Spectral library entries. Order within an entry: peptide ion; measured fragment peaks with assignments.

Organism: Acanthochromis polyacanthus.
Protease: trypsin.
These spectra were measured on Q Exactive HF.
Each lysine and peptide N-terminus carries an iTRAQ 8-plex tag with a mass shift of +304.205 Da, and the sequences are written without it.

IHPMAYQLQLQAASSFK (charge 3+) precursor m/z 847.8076
101.071=19.4 (Q immonium)
110.072=13.6 (H immonium)
136.076=12.3 (Y immonium)
139.087=21.9
141.093=7.1
141.104=14.0
143.100=35.7
145.110=33.5
147.108=27.1
149.116=19.7
157.097=10.5
161.111=20.4
165.118=9.0
175.119=34.8
201.183=100.0
203.184=16.4
205.190=38.0
219.194=73.4
221.195=12.8
223.201=25.7
242.150=16.0
305.210=27.4 (cleaved tag)
359.240=21.2
418.294=32.8 (b1)
451.317=34.1 (y1)
452.271=13.6
555.354=26.6 (b2)
573.308=15.3 (b7(2+))
589.356=7.4
598.387=8.6 (y2)
685.419=10.9 (y3)
693.877=6.9 (b9(2+))
772.453=16.0 (y4)
843.483=16.7 (y5)
866.471=8.5
914.519=12.0 (y6)
1017.549=9.6 (b6)
1120.602=8.2
1145.598=8.7 (b7)
1258.682=7.1 (b8)
Estimated probability: 99%

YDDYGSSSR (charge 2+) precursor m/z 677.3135
112.087=14.3 (R-17 immonium)
136.076=26.1 (Y immonium)
139.087=14.3
141.103=13.8
143.100=23.8
145.110=22.1
147.108=20.1
149.117=14.9
158.093=18.1 (y1-17)
160.088=29.4
161.110=10.4
162.094=10.7
163.098=35.5
165.117=7.7
166.101=14.0
175.119=53.7 (y1)
201.183=72.3
203.184=17.7
205.191=24.3
219.194=35.3
223.201=13.8
245.123=11.5 (y2-17)
305.210=11.9
332.156=8.1 (y3-17)
359.204=13.3
440.278=10.4 (a1)
468.273=24.3 (b1)
493.238=17.2 (y5)
583.301=29.6 (b2)
656.301=100.0 (y6)
698.327=37.4 (b3)
771.329=54.7 (y7)
886.354=25.4 (y8)
1031.394=8.1
1049.418=91.0
1135.433=13.1
1191.503=10.5
1205.509=7.6
1209.525=11.7
1213.528=7.9
Estimated probability: 99%

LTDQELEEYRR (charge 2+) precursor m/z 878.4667
110.072=14.9
112.087=6.1 (R-17 immonium)
138.055=6.8
139.087=21.8
141.091=7.7
141.103=16.3
143.100=35.2
145.110=29.2
147.108=25.6
149.116=20.1
157.097=9.7
160.088=11.7
161.110=21.5
162.095=9.3
163.098=14.0
165.118=11.7
166.102=9.4
175.119=75.1 (y1)
201.183=100.0
203.183=15.6
205.190=42.1
219.194=64.8
221.194=10.2
223.201=25.6
305.210=25.8 (cleaved tag)
323.221=21.2
418.294=36.1 (b1)
434.254=6.4
451.316=19.3
494.283=9.3 (y3)
634.370=33.9 (b3)
800.415=9.7
848.443=6.4
869.460=9.9 (prec-18(2+))
869.953=16.8 (prec-17(2+))
891.475=6.9 (b5)
1122.549=13.7 (y8)
1451.705=7.9
1452.751=7.1
1453.784=7.1
Estimated probability: 90%

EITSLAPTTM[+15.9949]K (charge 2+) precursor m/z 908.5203
139.086=13.1
141.103=12.0
143.100=22.3
145.110=24.0
147.108=16.9
149.117=14.0
161.110=10.5
201.183=62.8
203.184=10.2
205.190=20.7
219.194=43.8
221.194=7.9
223.201=14.1
305.211=16.2 (cleaved tag)
406.257=8.3 (a1)
433.252=5.9
434.253=100.0 (b1)
451.316=24.3 (y1)
519.343=8.1 (a2)
534.356=6.5 (y2-64)
547.336=38.3 (b2)
615.316=5.8
630.374=8.6 (b3-18)
648.384=14.2 (b3)
717.406=14.7 (b4-18)
735.418=21.4 (b4)
820.505=7.7 (a5)
830.490=18.3 (b5-18)
833.502=36.9 (y5-64)
848.500=28.6 (b5)
876.521=10.4 (prec-64(2+))
897.500=25.2 (y5)
904.536=15.5 (y6-64)
919.537=60.6 (b6)
968.540=9.9 (y6)
1205.697=9.9 (y9-64)
1269.704=5.5 (y9)
1318.778=7.8 (y10-64)
1447.824=16.0
1511.822=8.3
Estimated probability: 99%